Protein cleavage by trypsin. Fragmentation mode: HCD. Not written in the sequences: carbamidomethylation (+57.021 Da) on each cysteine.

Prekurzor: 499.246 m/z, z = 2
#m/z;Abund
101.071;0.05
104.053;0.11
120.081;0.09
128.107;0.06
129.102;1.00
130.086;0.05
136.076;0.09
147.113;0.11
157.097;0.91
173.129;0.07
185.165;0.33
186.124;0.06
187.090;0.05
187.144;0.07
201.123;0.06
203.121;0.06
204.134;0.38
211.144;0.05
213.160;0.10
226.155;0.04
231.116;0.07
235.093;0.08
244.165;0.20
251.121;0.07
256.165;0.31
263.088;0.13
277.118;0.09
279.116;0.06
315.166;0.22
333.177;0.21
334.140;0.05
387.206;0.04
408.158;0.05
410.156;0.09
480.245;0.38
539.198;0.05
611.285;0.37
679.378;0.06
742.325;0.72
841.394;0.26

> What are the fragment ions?
y1 +K 147.113; y2 +G 204.134; y3 +E 333.177; y4 +F 480.245; y5 +M 611.285; y6 +M 742.325; y7 +V 841.394; b1 +(+43.01)-L 157.097; b2 +V 256.165; b3 +M 387.206; y1-NH3 130.086; y2-H2O 186.124; y3-H2O 315.166; a1 129.102; VM-CO internal 203.121; VM internal 231.116; MM-CO internal 235.093; MF-CO internal 251.121; MM internal 263.088; FE internal 277.118; MF internal 279.116; FEG internal 334.140; MFE internal 408.158; MMF internal 410.156; MMFE internal 539.198; imm. M 104.053; imm. F 120.081

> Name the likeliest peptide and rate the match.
{"(+43.01)-LVMMFEGK": "high, 99%"}

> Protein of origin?
Allograft inflammatory factor 1-like (AIF1L, Q9BQI0), residues 122 to 129.

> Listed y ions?
y1, y2, y3, y4, y5, y6 and y7.